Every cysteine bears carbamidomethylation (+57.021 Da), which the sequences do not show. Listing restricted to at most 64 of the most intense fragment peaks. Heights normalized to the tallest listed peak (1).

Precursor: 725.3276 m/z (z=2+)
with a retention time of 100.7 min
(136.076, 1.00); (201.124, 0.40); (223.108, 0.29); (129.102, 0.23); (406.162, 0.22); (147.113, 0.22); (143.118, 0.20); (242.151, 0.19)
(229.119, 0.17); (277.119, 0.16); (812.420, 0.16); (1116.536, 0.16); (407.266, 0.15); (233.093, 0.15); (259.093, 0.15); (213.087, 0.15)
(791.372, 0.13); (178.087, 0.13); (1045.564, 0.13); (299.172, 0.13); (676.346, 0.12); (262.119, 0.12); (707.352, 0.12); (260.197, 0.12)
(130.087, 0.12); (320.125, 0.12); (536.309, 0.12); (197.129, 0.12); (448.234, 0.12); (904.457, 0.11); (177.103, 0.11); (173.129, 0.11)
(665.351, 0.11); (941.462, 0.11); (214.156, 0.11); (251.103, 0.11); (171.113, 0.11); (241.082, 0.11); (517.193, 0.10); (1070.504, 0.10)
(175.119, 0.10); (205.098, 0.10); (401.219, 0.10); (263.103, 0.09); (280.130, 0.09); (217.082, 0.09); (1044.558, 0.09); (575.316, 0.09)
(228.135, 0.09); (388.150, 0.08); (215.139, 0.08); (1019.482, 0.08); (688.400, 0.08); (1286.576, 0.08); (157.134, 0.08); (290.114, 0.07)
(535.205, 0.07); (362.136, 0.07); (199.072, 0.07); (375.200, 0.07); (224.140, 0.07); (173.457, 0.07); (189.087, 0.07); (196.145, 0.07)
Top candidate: YSEEEFEEFLK
Reliability: 99%
Mods: none | Chemical formula: C67H92N12O24 | Calculated mass: 1448.6347 Da | Precursor error: +4.1 ppm | Bonds covered: 10 of 10 | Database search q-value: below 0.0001 | Organism: Fusobacterium nucleatum | Order taken from the database: none
Fragment assignments:
y1-H2O: 129.102
y1-NH3: 130.087
imm(Y): 136.076
y1: 147.113
a2: 223.108
b2-H2O: 233.093
b2: 251.103
y2: 260.197
b3-H2O: 362.136
int EEF-H2O: 388.150
int EEF: 406.162
y3: 407.266
int EEEF: 535.205
y4: 536.309
y5: 665.351
y6: 812.420
y7: 941.462
y8: 1070.504
y10: 1286.576

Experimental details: Organism: Fusobacterium nucleatum subsp. nucleatum ATCC 23726. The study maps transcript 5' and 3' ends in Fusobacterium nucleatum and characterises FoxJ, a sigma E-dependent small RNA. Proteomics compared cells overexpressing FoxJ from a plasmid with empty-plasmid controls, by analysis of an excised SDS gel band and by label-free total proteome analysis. Sample conditions: strain: ATCC 23726; material: cells; genome: NZ_CP028109.1. Digestion was done with trypsin. Acquisition: HCD on Orbitrap Fusion.